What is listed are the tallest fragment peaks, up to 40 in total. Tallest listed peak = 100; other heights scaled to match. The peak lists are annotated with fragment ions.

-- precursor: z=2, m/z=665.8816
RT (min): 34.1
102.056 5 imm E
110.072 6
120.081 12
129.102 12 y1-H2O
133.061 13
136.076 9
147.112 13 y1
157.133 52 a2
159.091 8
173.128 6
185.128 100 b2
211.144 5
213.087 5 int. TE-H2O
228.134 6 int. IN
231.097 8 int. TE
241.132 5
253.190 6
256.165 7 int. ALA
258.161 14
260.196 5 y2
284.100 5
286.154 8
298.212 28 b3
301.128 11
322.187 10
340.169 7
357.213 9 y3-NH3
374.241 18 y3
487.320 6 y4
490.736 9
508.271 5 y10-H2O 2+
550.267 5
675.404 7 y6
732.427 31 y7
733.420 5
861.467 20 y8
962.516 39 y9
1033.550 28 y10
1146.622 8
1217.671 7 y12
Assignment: IALATEGSTINLK
Estimated probability: 0.99
Chemical formula: C58H103N15O20
Theoretical neutral mass: 1329.7504 Da
Precursor mass error: -1.3 ppm
Matched intensity: 73%
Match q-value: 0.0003
Residues whose order the peaks leave open: S8-T9

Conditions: The peptides come from proteins digested with trypsin. The peptide ions were fragmented by HCD; the mass spectrometer was Q Exactive HF.